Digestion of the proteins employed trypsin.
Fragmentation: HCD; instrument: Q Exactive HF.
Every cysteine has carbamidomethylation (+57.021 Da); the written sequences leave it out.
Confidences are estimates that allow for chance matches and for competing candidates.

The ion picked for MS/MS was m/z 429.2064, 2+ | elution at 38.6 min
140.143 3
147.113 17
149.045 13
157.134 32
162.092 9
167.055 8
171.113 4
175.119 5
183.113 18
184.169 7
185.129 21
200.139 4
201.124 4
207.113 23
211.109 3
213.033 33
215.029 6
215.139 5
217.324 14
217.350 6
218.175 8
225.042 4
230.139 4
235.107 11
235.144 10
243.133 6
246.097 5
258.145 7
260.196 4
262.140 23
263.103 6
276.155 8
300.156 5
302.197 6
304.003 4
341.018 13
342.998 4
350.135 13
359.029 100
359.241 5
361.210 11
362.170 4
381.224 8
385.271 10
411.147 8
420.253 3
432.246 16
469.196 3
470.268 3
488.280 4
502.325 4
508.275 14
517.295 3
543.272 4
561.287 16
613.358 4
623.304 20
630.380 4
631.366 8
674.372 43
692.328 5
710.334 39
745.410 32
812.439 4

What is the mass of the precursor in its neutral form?
856.398 Da, where the mass equals 2 times (m/z − 1.00728).

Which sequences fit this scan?
* FSDFVDK - 0.99

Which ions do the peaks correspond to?
147.113 y1 +K | 262.140 y2 +D | 361.210 y3 +V | 508.275 y4 +F | 623.304 y5 +D | 710.334 y6 +S | 235.107 b2 +FS | 350.135 b3 +D | 692.328 y6-H2O | 207.113 a2 | 362.170 int. DFV

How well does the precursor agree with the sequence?
Taking 429.2056 as the calculated m/z, the error equals +1.8 ppm.